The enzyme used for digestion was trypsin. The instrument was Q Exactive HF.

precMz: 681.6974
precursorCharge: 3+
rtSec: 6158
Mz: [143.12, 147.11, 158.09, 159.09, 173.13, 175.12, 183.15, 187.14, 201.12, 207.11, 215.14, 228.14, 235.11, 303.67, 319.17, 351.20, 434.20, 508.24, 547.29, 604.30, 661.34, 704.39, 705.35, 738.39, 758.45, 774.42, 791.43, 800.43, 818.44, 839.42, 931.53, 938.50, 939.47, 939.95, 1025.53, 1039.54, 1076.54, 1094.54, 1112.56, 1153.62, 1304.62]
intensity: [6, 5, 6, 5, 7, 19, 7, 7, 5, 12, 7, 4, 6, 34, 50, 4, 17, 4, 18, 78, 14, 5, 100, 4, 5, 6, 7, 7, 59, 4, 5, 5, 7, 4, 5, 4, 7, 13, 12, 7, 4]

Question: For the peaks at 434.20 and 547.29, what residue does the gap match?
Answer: The gap comes to 113.09. The residue that fits is leucine or isoleucine (L/I), residue mass 113.08.

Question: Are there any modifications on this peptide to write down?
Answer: No reportable modification.

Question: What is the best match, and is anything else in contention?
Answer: VKFETVSFSSILTGIDSGR
Assignment confidence: very strong

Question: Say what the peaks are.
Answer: y7 (705.35) | y6 (604.30) | y8 (818.44) | y3 (319.17) | y1 (175.12) | y5 (547.29) | y4 (434.20) | y13-H2O^2 (661.34) | b10-H2O (1094.54) | b10 (1112.56) | internal SF-CO (207.11) | internal LT-CO (187.14) | b7 (791.43) | internal LT (215.14) | y8-H2O (800.43) | internal TV-CO (173.13) | internal SF (235.11) | y1-NH3 (158.09) | b8 (938.50) | b6 (704.39) | internal TV (201.12) | y9 (931.53) | b9 (1025.53)